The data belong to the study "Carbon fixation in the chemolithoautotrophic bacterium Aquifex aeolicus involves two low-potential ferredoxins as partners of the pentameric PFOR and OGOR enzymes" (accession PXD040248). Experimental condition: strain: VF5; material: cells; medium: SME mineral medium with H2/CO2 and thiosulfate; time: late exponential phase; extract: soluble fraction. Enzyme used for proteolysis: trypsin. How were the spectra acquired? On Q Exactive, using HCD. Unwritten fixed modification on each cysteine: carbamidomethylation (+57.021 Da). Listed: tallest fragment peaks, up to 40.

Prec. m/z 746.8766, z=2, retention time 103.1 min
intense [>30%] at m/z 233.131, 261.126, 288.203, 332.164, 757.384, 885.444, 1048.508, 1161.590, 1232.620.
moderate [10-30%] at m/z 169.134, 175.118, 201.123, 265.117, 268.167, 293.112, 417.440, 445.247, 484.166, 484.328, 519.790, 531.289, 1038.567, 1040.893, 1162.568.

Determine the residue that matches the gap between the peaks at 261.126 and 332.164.
It works out to 71.038, which fits alanine (A) (residue mass 71.037).

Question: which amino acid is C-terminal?
Arginine (R).

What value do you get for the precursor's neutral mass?
Neutral mass: 1491.739 Da; formula: (m/z − 1.00728) × 2.

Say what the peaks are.
175.118 y1 +R, 288.203 y2 +L, 531.289 y5 +AGD, 757.384 y7 +PE, 885.444 y8 +Q, 1048.508 y9 +Y, 1161.590 y10 +L, 1232.620 y11 +A, 261.126 b2 +M(+15.99)I, 332.164 b3 +A, 445.247 b4 +L, 268.167 b3-CH4SO, 233.131 a2

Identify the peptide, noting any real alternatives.
M(+15.99)IALYQPEAGDLR
Probability: 0.99